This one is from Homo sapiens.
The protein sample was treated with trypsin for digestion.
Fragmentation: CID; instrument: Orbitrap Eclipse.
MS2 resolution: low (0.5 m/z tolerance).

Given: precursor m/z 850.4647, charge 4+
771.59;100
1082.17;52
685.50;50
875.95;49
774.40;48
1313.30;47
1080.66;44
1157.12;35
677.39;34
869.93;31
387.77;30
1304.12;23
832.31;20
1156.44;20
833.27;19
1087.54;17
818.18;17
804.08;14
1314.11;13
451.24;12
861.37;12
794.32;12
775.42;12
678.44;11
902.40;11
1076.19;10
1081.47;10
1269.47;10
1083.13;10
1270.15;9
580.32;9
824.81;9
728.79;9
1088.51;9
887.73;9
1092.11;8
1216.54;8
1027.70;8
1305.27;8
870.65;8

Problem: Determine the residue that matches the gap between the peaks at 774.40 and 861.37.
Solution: Gap: 86.97 | Match: serine (S) | Residue mass: 87.03

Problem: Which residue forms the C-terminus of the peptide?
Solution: Lysine (K)

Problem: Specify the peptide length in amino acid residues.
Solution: Its length is 19 residues.

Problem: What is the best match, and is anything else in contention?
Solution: [TMTpro]-EK[TMTpro]TPSPK[TMTpro]EEDEEPESPPEK[TMTpro]
Chance of being right: 99%

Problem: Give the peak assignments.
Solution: 451.24 (y1) | 580.32 (y2) | 677.39 (y3) | 774.40 (y4) | 387.77 (y4(2+)) | 861.37 (y5) | 1087.54 (y7) | 1216.54 (y8) | 1076.19 (y13(2+)) | 1027.70 (b10(2+)) | 685.50 (b10(3+)) | 1092.11 (b11(2+)) | 1157.12 (b12(2+)) | 771.59 (b12(3+)) | 1269.47 (b14(2+)) | 1313.30 (b15(2+)) | 875.95 (b15(3+)) | 1304.12 (b15-H2O(2+)) | 678.44 (y3 isotope) | 775.42 (y4 isotope) | 1088.51 (y7 isotope)

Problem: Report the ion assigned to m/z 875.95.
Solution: m/z 875.95 represents b15(3+), namely the first 15 residues (EKTPSPKEEDEEPES), charge 3+.